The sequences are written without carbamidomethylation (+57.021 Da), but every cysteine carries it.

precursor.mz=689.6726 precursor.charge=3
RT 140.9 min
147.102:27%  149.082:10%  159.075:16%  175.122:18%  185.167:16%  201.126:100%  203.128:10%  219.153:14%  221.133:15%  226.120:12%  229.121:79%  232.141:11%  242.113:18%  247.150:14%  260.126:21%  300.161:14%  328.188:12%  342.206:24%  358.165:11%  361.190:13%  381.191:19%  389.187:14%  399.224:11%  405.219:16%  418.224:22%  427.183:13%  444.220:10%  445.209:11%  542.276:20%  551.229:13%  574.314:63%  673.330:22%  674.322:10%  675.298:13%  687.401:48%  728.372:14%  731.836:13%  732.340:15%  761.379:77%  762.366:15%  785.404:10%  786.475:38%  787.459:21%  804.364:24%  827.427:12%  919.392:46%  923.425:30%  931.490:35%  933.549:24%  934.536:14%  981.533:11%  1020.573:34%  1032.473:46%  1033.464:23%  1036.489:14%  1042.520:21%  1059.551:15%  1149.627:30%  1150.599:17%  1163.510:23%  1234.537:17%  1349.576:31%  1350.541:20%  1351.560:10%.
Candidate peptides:
* TGTFVVIDAMLDMMHTER, probability 0.99
Calculated monoisotopic mass: 2065.9635 Da; Error: +15.7 ppm; Intensity explained: 26%; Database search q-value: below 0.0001; Taxon: Homo sapiens; Observed mass: 2065.996 Da; Order not shown by the fragments: T1-G2, F4-V6, T16-E17
Peak assignments: 175.122: y1, 405.219: y3, 542.276: y4, 804.364: y6, 919.392: y7, 1032.473: y8, 1163.510: y9, 1234.537: y10, 1349.576: y11, 675.298: y11++, 731.836: y12++, 159.075: b2, 260.126: b3, 242.113: b3-H2O, 389.187: b4-H2O, 300.161: internal IDA, 328.188: internal VID, 732.340: y12++ iso1

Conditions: organism=Homo sapiens. Experimental condition: strain: HK-2; material: cells. The digesting enzyme was trypsin. Data were collected with HCD fragmentation on Q Exactive.